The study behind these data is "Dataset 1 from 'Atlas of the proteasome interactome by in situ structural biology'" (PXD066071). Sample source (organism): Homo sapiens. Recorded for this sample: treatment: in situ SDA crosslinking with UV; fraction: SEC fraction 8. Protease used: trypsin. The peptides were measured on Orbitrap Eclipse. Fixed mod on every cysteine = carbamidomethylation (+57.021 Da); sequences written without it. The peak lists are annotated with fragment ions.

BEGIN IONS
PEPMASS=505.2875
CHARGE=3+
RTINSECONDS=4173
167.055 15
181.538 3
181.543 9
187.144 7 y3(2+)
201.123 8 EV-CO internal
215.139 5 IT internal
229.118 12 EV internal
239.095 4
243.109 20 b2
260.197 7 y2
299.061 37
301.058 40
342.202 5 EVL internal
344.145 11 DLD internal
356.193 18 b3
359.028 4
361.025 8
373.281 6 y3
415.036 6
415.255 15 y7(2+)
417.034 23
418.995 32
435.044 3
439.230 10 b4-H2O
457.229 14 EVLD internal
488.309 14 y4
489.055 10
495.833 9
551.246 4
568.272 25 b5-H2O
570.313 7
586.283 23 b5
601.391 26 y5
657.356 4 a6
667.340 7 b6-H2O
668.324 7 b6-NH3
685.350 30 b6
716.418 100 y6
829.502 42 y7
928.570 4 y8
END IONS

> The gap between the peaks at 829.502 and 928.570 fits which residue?
Observed 99.068, residue mass 99.068, matched to valine (V).

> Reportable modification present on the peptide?
No.

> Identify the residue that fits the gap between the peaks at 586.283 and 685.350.
Observed difference: 99.067. Matching residue: valine (V). Residue mass: 99.068.

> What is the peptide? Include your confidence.
NQITEVLDLDLIK (secure)

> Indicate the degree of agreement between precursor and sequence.
The calculated m/z is 505.2873, so the error is +0.5 ppm.